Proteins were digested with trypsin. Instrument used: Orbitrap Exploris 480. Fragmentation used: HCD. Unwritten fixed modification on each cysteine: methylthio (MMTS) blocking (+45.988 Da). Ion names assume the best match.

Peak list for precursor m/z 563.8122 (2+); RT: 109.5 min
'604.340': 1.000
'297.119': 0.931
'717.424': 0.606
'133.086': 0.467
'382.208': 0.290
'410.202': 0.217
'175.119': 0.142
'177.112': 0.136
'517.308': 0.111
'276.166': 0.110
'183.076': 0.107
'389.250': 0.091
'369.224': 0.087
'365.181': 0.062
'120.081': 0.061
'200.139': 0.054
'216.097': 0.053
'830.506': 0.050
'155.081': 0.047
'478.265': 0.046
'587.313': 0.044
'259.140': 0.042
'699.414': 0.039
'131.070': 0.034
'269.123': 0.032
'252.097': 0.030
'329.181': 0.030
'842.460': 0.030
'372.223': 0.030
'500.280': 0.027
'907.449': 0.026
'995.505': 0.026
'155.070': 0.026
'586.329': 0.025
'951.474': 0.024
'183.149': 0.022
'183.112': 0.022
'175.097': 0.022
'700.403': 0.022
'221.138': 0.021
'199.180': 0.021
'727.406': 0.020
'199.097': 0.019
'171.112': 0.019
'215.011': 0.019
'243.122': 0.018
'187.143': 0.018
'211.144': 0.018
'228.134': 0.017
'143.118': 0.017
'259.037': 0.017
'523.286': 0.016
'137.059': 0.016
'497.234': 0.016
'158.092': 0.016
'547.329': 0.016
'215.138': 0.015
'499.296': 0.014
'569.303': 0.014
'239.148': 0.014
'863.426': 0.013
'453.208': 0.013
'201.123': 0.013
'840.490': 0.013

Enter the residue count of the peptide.
A total of 10 residues.

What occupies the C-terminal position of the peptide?
Residue: arginine (R).

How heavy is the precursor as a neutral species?
Mass (neutral) 1125.610 Da, computed as (m/z − 1.00728) × 2.

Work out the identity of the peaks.
y1 +R 175.119
y2 +T 276.166
y3 +L 389.250
y4 +Q 517.308
y5 +S 604.340
y6 +L 717.424
y7 +L 830.506
b2 +(pyro)-QA 183.076
b3 +N 297.119
b4 +L 410.202
b5 +L 523.286
y1-NH3 158.092
y2-NH3 259.140
y3-NH3 372.223
y4-H2O 499.296
y4-NH3 500.280
y5-H2O 586.329
y5-NH3 587.313
y6-H2O 699.414
y6-NH3 700.403
a2 155.081
a3 269.123
a4 382.208
int. LS-H2O 183.112
int. LT-CO 187.143
int. NL-CO 200.139
int. LS 201.123
int. LT 215.138
int. SQ 216.097
int. NL 228.134
int. LSQ 329.181

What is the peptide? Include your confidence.
- (pyro)-QANLLSQLTR	99%

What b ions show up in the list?
b2, b3, b4 and b5.

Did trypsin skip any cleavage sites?
No.

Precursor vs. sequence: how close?
We calculate m/z 563.8144, so the error is -3.9 ppm.

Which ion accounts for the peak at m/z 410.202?
m/z 410.202: b4, the first 4 residues (QANL), charge 1+.